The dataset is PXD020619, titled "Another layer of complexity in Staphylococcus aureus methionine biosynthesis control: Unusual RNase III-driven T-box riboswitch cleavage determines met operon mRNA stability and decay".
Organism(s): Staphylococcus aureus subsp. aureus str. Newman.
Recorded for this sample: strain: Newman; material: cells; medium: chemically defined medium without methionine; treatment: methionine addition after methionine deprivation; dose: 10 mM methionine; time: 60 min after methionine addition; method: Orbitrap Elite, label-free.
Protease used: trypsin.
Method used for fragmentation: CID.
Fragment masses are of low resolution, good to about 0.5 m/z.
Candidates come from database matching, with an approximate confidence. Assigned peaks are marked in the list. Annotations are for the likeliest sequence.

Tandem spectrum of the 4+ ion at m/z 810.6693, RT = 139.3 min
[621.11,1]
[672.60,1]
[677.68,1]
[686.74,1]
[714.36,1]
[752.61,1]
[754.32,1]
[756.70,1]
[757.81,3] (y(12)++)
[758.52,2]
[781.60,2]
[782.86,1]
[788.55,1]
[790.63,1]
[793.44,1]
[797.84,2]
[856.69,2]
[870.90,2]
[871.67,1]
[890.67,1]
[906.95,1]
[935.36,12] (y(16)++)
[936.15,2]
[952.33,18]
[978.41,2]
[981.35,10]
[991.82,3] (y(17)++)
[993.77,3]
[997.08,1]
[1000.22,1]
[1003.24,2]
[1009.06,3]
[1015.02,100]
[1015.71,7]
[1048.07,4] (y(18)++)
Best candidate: VVTSPSFSPDKILGAILFEQTM[+15.9949]DREVESK
Estimated probability: 0.90
Mods: oxidation on M22
Formula: C143H231N35O48S
Precursor error: +1.5 ppm
Bond coverage: 4 of 28
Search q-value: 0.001
From protein: Fructose-bisphosphate aldolase class 1 (fda, A6QK93)
Protein's organism: Staphylococcus aureus
Neutral mass: 3238.648 Da
Order not fixed by the main ion series: V1-K11, G14-L17, F18-K29